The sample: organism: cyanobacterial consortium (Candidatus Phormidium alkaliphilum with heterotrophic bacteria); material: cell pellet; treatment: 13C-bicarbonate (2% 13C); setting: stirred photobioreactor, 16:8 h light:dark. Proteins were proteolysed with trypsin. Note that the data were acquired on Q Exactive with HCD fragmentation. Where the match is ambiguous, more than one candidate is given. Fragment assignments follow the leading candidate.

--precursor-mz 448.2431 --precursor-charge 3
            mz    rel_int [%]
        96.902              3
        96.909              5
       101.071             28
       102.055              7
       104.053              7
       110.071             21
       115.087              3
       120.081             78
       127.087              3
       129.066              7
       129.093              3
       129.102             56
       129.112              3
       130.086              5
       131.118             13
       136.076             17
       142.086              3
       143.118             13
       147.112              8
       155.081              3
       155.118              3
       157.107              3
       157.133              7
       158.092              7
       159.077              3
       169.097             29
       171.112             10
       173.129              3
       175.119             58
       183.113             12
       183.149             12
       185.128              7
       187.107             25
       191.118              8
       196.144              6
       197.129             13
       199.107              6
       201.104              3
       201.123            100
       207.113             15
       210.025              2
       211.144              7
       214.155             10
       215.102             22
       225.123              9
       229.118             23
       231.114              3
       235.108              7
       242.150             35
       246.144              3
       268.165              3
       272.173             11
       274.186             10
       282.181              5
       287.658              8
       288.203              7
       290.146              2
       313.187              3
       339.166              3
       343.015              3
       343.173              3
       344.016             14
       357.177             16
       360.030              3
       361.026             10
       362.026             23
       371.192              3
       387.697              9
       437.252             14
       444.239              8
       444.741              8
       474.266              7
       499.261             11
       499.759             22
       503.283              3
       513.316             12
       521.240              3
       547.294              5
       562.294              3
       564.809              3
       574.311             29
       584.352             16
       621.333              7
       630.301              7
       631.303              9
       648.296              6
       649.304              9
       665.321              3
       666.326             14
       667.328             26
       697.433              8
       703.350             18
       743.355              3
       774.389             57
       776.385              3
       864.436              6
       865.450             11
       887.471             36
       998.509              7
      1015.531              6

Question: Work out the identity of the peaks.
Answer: 175.119 -> y1 | 274.186 -> y2 | 437.252 -> y3 | 574.311 -> y4 | 287.658 -> y4++ | 703.350 -> y5 | 774.389 -> y6 | 387.697 -> y6++ | 887.471 -> y7 | 444.239 -> y7++ | 1015.531 -> y8 | 564.809 -> y9++ | 215.102 -> b2 | 157.107 -> y1-H2O | 158.092 -> y1-NH3 | 343.173 -> y5-H2O++ | 998.509 -> y8-NH3 | 499.261 -> y8-H2O++ | 499.759 -> y8-NH3++ | 187.107 -> a2 | 313.187 -> internal QIA | 357.177 -> internal DLQ | 101.071 -> imm. Q | 102.055 -> imm. E | 110.071 -> imm. H | 129.112 -> imm. R | 136.076 -> imm. Y | 444.741 -> y7++ isotope

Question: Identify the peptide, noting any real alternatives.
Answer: VDLQIAEHYVR
Confidence: almost certain

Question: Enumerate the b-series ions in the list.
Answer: b2.

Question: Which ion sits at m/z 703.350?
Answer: That peak, m/z 703.350, is y5: the last 5 residues (EHYVR), charge 1+.

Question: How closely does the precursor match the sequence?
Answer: Calc. m/z 448.2420, error +2.5 ppm.